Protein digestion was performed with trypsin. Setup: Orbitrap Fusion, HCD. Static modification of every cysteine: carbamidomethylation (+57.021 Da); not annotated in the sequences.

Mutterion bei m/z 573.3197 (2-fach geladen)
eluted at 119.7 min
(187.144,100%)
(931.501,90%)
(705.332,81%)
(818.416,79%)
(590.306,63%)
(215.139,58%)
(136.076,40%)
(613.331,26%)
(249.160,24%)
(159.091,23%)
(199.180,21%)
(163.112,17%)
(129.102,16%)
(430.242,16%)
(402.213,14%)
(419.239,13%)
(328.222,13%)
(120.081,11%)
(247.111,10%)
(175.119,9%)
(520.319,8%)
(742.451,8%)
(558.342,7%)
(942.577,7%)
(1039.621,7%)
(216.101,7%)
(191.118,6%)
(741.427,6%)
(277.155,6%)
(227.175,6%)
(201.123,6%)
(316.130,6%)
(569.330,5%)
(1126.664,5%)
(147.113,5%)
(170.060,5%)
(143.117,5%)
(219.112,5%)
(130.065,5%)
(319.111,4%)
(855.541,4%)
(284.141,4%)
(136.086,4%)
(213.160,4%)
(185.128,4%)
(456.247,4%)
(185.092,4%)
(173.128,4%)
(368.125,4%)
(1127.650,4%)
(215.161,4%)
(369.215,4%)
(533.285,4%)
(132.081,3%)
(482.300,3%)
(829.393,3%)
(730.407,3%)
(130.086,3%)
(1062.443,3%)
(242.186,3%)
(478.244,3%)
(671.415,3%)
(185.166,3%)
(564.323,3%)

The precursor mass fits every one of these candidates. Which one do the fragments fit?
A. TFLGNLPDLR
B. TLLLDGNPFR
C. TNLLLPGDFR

Best fit: B
b and y ions that find a matching peak: 1 for A, 9 for B and 2 for C.

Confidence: secure, 99%
Peaks accounted for:
- a_2, 187.14
- y_8, 931.50
- y_6, 705.33
- y_7, 818.42
- y_5, 590.31
- b_2, 215.14
- int(LL-CO), 199.18
- y_3-NH3, 402.21
- y_3, 419.24
- b_3, 328.22
- F immonium, 120.08
- y_1, 175.12
- int(LL), 227.18
- y_4, 533.29